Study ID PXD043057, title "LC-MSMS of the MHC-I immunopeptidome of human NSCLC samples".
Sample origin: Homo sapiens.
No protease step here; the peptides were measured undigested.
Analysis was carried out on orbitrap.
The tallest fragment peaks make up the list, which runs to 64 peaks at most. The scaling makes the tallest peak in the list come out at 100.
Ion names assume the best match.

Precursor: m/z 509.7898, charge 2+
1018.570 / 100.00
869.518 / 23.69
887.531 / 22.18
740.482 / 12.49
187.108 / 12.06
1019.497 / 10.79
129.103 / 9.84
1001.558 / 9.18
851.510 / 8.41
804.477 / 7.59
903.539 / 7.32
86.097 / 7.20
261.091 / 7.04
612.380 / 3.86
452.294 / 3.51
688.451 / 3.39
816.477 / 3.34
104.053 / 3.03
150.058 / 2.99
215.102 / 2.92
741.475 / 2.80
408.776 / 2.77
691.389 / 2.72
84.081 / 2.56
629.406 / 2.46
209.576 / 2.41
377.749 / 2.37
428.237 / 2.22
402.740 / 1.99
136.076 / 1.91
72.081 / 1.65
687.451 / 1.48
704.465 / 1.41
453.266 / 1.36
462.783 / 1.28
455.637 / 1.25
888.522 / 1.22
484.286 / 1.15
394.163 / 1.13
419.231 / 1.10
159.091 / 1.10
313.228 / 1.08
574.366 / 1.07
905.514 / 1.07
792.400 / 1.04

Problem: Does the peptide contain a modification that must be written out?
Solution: No modification to report.

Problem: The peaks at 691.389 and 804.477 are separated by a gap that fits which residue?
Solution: Taking the difference yields 113.088, in agreement with leucine or isoleucine (L/I), residue mass 113.084.

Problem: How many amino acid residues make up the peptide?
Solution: The peptide has 8 residues.

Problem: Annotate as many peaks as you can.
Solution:
  1018.570 parent
  869.518 b7
  740.482 b6
  187.108 a2
  851.510 b7-H2O
  804.477 y6
  903.539 y7
  86.097 imm(L/I)
  261.091 y2-H2O
  612.380 b5
  104.053 imm(M)
  150.058 y1
  215.102 b2
  691.389 y5
  84.081 imm(K-NH3)
  402.740 y6++
  72.081 imm(V)
  484.286 b4

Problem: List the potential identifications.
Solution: DVLRKKEM
Conf.: 99%
Other contenders: none in contention

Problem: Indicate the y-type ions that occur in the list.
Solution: y1, y5, y6 and y7.

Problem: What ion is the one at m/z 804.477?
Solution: m/z 804.477 corresponds to y6, i.e. the last 6 residues (LRKKEM), charge 1+.

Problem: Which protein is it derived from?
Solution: Hematopoietic lineage cell-specific protein (HCLS1, P14317), residues 66 to 73.

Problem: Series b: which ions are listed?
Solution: b2, b4, b5, b6 and b7.